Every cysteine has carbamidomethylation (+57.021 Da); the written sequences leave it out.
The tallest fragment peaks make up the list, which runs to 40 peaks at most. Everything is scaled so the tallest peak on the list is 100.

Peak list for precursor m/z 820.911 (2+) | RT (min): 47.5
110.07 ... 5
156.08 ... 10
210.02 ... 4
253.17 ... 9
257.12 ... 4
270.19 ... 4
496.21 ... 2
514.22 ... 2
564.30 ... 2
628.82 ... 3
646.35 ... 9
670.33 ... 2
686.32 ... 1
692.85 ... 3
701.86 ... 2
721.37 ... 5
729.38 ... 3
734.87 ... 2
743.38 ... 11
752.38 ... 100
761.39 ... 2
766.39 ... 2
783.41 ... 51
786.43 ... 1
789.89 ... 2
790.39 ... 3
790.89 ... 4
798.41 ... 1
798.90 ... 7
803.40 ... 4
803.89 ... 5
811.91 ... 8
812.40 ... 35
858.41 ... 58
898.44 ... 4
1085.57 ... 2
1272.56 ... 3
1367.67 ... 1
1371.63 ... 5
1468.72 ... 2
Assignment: IRVNMEDLREQTH (prob. 99%)
Mods: none
Calculated mass: 1639.8100 Da
Matched intensity: 60%
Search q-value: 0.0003
Measured neutral mass: 1639.807 Da
Specificity: one end was not made by the enzyme
Residues whose order the peaks leave open: I1-R2, N4-E6
Fragment ions: {"imm. H": 110.07, "y1": 156.08, "b2-NH3": 253.17, "y2": 257.12, "b2": 270.19, "y4-H2O": 496.21, "y4": 514.22, "b9^2": 564.30, "b10^2": 628.82, "y5": 670.33, "y11^2": 686.32, "b11^2": 692.85, "b12-NH3^2": 734.87, "b6": 743.38, "y6-NH3": 766.39, "y6": 783.41, "p-H2O^2": 811.91, "p-NH3^2": 812.40, "b7": 858.41, "y7": 898.44, "y10": 1272.56, "b11-NH3": 1367.67, "y11": 1371.63, "b12-NH3": 1468.72}

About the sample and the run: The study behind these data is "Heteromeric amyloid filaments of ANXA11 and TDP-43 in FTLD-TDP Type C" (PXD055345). Sample organism: Homo sapiens. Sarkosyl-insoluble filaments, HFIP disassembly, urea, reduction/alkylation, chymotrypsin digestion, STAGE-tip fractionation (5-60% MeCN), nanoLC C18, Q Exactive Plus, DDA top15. For digestion, chymotrypsin was used. MS instrument: Q Exactive Plus | fragmentation: HCD.